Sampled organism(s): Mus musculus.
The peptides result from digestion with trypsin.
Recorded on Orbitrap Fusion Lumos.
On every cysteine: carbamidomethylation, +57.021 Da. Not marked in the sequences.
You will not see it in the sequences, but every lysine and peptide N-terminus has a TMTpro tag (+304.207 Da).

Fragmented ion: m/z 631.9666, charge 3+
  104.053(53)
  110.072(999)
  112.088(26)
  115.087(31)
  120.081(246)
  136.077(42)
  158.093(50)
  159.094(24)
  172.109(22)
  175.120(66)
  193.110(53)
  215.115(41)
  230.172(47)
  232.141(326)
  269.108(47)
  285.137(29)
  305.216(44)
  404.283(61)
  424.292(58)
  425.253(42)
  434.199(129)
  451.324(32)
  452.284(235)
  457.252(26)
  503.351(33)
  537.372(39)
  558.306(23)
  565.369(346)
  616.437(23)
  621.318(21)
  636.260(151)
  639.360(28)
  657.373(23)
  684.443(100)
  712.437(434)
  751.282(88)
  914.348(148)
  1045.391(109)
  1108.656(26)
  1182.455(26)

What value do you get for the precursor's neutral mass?
First m/z − 1.00728, then × 3: 1892.878 Da.

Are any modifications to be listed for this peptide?
The answer is no.

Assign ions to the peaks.
175.12,y1 +R
232.14,y2 +G
434.20,y4 +SD
636.26,y6 +SD
751.28,y7 +D
914.35,y8 +Y
1045.39,y9 +M
1182.46,y10 +H
452.28,b1 +F
565.37,b2 +L
712.44,b3 +F
425.25,b4++ +H
158.09,y1-NH3
215.12,y2-NH3
424.29,a1
537.37,a2
684.44,a3
269.11,internal HM
285.14,internal FH
104.05,immonium M
110.07,immonium H
112.09,immonium R-NH3
120.08,immonium F
136.08,immonium Y
305.22,whole tag

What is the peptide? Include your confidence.
FLFHMYDSDSDGR (firm)

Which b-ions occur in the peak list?
b1, b2, b3 and b4.

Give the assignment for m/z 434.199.
mz=434.199; ion=y4; description=the last 4 residues (SDGR), charge 1+